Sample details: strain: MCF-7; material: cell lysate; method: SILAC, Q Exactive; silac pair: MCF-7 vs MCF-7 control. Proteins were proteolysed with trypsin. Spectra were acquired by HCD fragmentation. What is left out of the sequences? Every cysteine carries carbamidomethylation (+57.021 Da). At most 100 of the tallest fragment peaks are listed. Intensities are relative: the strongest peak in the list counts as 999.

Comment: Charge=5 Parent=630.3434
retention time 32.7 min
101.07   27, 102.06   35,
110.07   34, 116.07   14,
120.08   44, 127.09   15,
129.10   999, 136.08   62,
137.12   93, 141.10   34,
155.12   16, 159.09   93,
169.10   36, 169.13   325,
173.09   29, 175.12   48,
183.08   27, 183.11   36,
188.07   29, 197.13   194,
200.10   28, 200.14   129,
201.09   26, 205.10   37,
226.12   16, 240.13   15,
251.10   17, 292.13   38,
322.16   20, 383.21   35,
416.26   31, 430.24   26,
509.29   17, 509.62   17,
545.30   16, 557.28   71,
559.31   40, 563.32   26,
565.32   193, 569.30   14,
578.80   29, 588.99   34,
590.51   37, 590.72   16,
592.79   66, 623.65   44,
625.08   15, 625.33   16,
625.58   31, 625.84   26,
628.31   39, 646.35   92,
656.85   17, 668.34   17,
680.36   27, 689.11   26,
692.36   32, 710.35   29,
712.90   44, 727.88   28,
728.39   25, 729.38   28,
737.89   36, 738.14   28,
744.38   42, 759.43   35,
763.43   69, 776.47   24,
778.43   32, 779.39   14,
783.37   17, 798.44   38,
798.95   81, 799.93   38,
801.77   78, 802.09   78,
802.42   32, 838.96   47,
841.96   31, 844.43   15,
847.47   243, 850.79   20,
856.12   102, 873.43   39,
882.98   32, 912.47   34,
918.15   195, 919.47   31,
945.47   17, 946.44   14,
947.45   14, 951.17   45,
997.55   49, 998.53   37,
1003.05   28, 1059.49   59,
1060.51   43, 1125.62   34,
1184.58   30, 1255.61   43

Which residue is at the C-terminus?
Arginine, symbol R.

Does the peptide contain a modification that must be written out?
Negative.

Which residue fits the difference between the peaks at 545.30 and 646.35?
They sit 101.05 apart, and that matches threonine (T) (residue mass 101.05).

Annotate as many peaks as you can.
y1+ +R: 175.12
y3+ +LQ: 416.26
y4+ +E: 545.30
y5+ +T: 646.35
y6+ +L: 759.43
y8+ +TH: 997.55
y9+ +K: 1125.62
y9++: 563.32
y12++ +GNK: 712.90
y13++ +T: 763.43
y13+++: 509.29
y14++ +A: 798.95
y15++ +P: 847.47
y15+++: 565.32
y16++ +A: 882.98
y16+++: 588.99
y23+++: 801.77
y24+++ +Y: 856.12
y25+++ +W: 918.15
y26+++ +V: 951.17
y27^5 +P: 590.51
b2+ +AK: 200.14
b12++: 656.85
b13++ +A: 692.36
b14++ +A: 727.88
y15-NH3++: 838.96
b2-NH3+: 183.11
b7-H2O+: 798.44
internal-PAA: 240.13
internal-YAG: 292.13
internal-PVW: 383.21
internal-PATGNK: 569.30
imm(Q): 101.07
imm(E): 102.06
imm(H): 110.07
imm(Y): 136.08
imm(W): 159.09
y13+++ isotope: 509.62
y27^5 isotope: 590.72

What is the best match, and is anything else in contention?
AKPVWYAGRDPAAAPATGNKKTHLTELQR
Match probability: 0.99